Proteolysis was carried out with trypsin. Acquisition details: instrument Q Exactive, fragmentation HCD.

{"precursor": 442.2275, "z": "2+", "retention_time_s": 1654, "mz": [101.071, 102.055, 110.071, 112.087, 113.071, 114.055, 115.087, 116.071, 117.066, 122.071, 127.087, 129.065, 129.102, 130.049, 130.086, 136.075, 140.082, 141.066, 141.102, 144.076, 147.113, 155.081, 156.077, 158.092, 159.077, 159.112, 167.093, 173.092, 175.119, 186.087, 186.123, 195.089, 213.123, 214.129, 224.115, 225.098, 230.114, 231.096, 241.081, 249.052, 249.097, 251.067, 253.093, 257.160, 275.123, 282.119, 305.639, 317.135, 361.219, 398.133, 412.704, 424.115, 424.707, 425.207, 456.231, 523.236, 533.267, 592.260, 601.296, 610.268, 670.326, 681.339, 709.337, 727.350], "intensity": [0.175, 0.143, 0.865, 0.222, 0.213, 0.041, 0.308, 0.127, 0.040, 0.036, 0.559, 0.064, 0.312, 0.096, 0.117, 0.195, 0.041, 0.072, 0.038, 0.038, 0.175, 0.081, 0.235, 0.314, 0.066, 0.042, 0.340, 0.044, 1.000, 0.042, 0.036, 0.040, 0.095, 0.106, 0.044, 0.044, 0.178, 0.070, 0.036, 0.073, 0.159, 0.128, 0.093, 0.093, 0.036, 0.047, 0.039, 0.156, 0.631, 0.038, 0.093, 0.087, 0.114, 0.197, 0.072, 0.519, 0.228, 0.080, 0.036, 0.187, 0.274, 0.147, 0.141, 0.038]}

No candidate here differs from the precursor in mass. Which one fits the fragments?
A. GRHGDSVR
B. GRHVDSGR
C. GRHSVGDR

Result: A, GRHGDSVR. Matching b and y ions: 9 for A, 5 for B and 5 for C.

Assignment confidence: highly likely
Annotation: 175.119 -> y1, 361.219 -> y3, 533.267 -> y5, 670.326 -> y6, 214.129 -> b2, 523.236 -> b5, 610.268 -> b6, 305.639 -> b6^2+, 709.337 -> b7, 158.092 -> y1-17, 257.160 -> y2-17, 230.114 -> y4-17^2+, 592.260 -> b6-18, 681.339 -> a7, 167.093 -> internal HG-28, 195.089 -> internal HG, 110.071 -> imm(H), 112.087 -> imm(R-17)